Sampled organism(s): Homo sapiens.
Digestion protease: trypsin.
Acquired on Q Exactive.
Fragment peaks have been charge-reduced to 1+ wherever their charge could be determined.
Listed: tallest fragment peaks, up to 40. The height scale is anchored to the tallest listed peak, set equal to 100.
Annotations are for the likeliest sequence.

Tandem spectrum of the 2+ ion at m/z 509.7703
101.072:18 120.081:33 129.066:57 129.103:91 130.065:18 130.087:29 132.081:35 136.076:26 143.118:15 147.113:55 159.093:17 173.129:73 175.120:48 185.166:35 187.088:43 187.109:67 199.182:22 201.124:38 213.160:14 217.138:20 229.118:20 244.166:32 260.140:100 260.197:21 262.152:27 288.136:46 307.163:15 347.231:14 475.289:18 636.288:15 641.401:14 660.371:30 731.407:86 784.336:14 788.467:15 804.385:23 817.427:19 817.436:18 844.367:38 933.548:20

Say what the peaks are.
147.113: y1 | 260.197: y2 | 347.231: y3 | 475.289: y5 | 660.371: y7 | 731.407: y8 | 288.136: b2 | 129.103: y1-H2O | 130.087: y1-NH3 | 260.140: a2 | 101.072: Q immonium | 159.093: W immonium

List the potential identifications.
TWAGQGASLK
Chance of being right: 0.99
Other possibilities: nothing close

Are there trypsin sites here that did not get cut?
Missed cleavages: none.

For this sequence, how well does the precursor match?
Taking 509.7694 as the calculated m/z, the error equals +1.7 ppm.

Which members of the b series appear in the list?
b2.